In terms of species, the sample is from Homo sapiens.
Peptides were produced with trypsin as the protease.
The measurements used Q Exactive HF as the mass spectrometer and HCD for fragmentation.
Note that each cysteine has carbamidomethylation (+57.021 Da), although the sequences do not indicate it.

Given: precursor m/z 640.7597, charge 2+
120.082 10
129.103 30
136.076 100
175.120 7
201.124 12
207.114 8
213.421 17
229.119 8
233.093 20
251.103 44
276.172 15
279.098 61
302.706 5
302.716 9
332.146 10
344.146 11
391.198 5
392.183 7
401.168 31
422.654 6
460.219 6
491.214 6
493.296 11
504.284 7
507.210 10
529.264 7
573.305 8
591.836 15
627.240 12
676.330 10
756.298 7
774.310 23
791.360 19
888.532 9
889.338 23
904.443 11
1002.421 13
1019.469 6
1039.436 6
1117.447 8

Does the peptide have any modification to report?
Yes. Modification entry: phosphorylation on S7.

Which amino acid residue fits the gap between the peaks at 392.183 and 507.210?
The residue matching the gap of 115.027 is aspartate (D), residue mass 115.027.

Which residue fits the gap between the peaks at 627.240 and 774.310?
The spacing comes out at 147.070. That corresponds to phenylalanine (F), residue mass 147.068.

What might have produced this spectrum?
YDLDFKS(+79.97)PTD, probability 98%

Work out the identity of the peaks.
120.082 F immonium, 136.076 Y immonium, 201.124 DL-CO internal, 229.119 DL internal, 251.103 a2, 276.172 FK internal, 279.098 b2, 332.146 y3, 344.146 DLD internal, 391.198 DFK internal, 392.183 b3, 401.168 y4-H3PO4, 491.214 DLDF internal, 504.284 LDFK internal, 507.210 b4, 529.264 y5-H3PO4, 627.240 y5, 676.330 y6-H3PO4, 756.298 y6-H2O, 774.310 y6, 791.360 y7-H3PO4, 889.338 y7, 904.443 y8-H3PO4, 1002.421 y8, 1019.469 y9-H3PO4, 1117.447 y9

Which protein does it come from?
Gamma-enolase (ENO2, P09104), residues 257 to 266.

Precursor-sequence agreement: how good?
Calculation gives m/z 640.7578, hence an error of +3.0 ppm.